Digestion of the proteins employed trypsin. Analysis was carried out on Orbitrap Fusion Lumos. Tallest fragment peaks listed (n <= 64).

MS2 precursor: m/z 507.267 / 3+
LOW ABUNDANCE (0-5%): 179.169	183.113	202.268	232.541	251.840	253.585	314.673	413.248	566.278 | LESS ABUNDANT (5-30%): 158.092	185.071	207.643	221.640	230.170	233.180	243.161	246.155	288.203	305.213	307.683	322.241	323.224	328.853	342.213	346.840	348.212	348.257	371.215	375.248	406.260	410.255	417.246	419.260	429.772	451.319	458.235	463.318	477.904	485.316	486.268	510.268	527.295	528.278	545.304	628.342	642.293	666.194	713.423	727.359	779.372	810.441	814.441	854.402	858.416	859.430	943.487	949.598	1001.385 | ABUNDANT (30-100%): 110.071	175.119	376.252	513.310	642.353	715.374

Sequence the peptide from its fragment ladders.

Precursor record: m/z 507.267 | charge 3+ | neutral mass 1518.779 Da.

y fragments, read from the C-terminus, starting with one water and one proton (19.018):
y1 175.119: +156.101 = R
y2 288.203: +113.084 = L/I
y3 417.246: +129.043 = E
y4 545.304: +128.058 = Q
y6 779.372: +234.068 = perhaps C + M, or M(+15.99) + S (order unknown)
How far from the last y ion to MH+? 740.41 = an unassigned stretch

Beginning at a proton (1.007), read the b ions from the N-terminus:
b1 376.252: +375.245 = A with the terminal +304.21
b2 513.310: +137.058 = H
b3 642.353: +129.043 = E

Across the two ladders, b 642.353 to the complement of y 779.372: 99.07 = V

Partial sequence: (tmtpro)-AHEV[gap 234.068]QELR. Mass does not tell L from I, so L stands for either.

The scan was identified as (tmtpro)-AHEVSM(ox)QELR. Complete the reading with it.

SM(ox) accounts for the 234.068 gap (calc. 234.067).
The whole peptide comes to 1518.779 Da, against 1518.779 measured.

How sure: firm
Fragment ions:
110.071,imm H
158.092,y1-NH3
175.119,y1
288.203,y2
305.213,cleaved tag
348.257,a1
371.215,b4^2+
376.252,b1
417.246,y3
485.316,a2
513.310,b2
527.295,y4-H2O
528.278,y4-NH3
545.304,y4
628.342,y5-CH4SO
642.353,b3
715.374,y6-CH4SO
779.372,y6
810.441,b5-H2O
814.441,y7-CH4SO
943.487,y8-CH4SO